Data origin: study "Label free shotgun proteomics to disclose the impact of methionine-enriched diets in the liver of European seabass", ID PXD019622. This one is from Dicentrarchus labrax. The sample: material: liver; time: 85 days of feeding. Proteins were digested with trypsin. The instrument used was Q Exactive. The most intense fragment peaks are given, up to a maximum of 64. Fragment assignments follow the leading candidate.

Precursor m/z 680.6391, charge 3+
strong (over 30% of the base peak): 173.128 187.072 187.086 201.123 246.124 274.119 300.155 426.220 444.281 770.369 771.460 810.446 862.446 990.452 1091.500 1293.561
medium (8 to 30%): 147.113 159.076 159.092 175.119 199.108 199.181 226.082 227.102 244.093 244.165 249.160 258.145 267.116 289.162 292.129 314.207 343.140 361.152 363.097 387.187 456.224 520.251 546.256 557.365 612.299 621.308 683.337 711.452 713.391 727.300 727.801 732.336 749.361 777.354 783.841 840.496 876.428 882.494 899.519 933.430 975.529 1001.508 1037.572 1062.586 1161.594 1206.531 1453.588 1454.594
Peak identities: 175.12 (y1 +R), 289.16 (y2 +N), 426.22 (y3 +H), 612.30 (y4 +W), 683.34 (y5 +A), 770.37 (y6 +S), 933.43 (y7 +Y), 990.45 (y8 +G), 1091.50 (y9 +T), 546.26 (y9²⁺), 1206.53 (y10 +D), 1293.56 (y11 +S), 1453.59 (y12 +C(cam)), 727.30 (y12²⁺), 783.84 (y13²⁺ +L), 274.12 (b2 +SW), 361.15 (b3 +S), 343.14 (b3-H2O), 456.22 (b4-H2O), 246.12 (a2), 314.21 (internal SLL), 363.10 (internal C(cam)SD), 159.09 (imm W), 727.80 (y12²⁺ isotope), 1454.59 (y12 isotope)
Sequences that fit: {"SWSLLC(cam)SDTGYSAWHNR": 0.99}
Formula: C89H126N26O28S
Theoretical neutral mass: 2038.8956 Da
Bond coverage: 15 of 16
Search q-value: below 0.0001
Source protein: FinTRIM family, member 82 (ftr82, A0A8P4GAA8)
Species: Dicentrarchus labrax
Observed mass: 2038.895 Da